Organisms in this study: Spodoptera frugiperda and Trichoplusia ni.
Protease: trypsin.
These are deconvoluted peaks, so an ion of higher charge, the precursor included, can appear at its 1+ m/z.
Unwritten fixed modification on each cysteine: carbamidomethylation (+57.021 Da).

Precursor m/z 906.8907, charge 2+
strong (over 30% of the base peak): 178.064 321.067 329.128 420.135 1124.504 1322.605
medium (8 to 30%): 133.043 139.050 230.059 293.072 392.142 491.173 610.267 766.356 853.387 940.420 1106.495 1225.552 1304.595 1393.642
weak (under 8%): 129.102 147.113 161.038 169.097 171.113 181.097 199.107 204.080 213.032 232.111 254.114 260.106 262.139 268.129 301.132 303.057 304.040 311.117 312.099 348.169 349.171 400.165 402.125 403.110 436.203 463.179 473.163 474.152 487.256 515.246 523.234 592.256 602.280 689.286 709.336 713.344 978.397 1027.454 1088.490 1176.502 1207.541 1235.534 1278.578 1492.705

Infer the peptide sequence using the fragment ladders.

The precursor is at m/z 906.8907, its charge is 2+, and its neutral mass is 1811.767 Da.

Take water plus a proton (19.018) as the start and read the y series from the C-terminus:
y1 147.113: +128.095 = K
y2 262.139: +115.026 = D
y3 349.171: +87.032 = S
y4 436.203: +87.032 = S
y5 523.234: +87.031 = S
y6 610.267: +87.033 = S
y7 709.336: +99.069 = V
y8 766.356: +57.020 = G
y9 853.387: +87.031 = S
y10 940.420: +87.033 = S
y11 1027.454: +87.034 = S
y12 1124.504: +97.050 = P
y13 1225.552: +101.048 = T
y14 1322.605: +97.053 = P
y15 1393.642: +71.037 = A
y16 1492.705: +99.063 = V
Going from the last y ion to the whole peptide (MH+): 320.07 = a gap consistent with C(+57.02) + C(+57.02)

b-ion ladder, read starting at the N-terminus, from a single proton (1.007):
b2 321.067: +320.060 = a gap consistent with C(+57.02) + C(+57.02)
b3 420.135: +99.068 = V
b4 491.173: +71.038 = A

Reading, N- to C-terminus: [320.060 Da]VAPTPSSSGVSSSSDK (unresolved stretches are given as masses).

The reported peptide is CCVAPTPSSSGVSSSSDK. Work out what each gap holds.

C(+57.02)C(+57.02) weighs 320.061, for the gap of 320.060.
Peptide mass: 1811.767 Da (calculated).

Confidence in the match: almost certain
Fragment assignments: 147.113: y1, 262.139: y2, 349.171: y3, 436.203: y4, 523.234: y5, 610.267: y6, 709.336: y7, 766.356: y8, 853.387: y9, 940.420: y10, 1027.454: y11, 1124.504: y12, 1225.552: y13, 1322.605: y14, 1393.642: y15, 1492.705: y16, 321.067: b2, 420.135: b3, 491.173: b4, 129.102: y1-H2O, 592.256: y6-H2O, 1106.495: y12-H2O, 1207.541: y13-H2O, 1304.595: y14-H2O, 303.057: b2-H2O, 402.125: b3-H2O, 473.163: b4-H2O, 133.043: a1, 293.072: a2, 392.142: a3, 463.179: a4, 169.097: internal AP, 171.113: internal VA, 181.097: internal PT-H2O, 199.107: internal PT, 232.111: internal CV-CO, 260.106: internal CV, 515.246: internal PSSSGV